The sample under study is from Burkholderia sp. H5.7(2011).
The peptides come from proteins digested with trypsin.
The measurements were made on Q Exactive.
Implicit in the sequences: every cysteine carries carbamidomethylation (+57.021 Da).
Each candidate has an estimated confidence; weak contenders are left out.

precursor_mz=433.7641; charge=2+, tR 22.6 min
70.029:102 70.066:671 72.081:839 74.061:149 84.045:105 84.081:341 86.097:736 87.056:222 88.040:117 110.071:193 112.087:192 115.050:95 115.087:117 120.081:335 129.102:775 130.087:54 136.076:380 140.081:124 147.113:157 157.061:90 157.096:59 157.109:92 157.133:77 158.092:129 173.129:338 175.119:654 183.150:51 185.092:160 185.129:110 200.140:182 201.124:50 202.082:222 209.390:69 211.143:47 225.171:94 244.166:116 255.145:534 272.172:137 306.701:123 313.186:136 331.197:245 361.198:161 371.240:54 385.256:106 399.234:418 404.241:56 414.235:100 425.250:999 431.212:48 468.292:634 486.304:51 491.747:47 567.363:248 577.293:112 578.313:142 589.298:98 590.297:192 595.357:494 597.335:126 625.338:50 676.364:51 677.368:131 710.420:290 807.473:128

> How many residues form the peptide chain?
The peptide is 7 residues long.

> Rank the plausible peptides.
RLEPVPR (confidence 99%)

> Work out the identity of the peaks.
175.119 y1
272.172 y2
371.240 y3
468.292 y4
597.335 y5
710.420 y6
399.234 b3
595.357 b5
157.109 y1-H2O
158.092 y1-NH3
255.145 y2-NH3
567.363 a5
425.250 precursor-NH3++
70.066 immonium P
72.081 immonium V
84.045 immonium E-H2O
86.097 immonium L/I
112.087 immonium R-NH3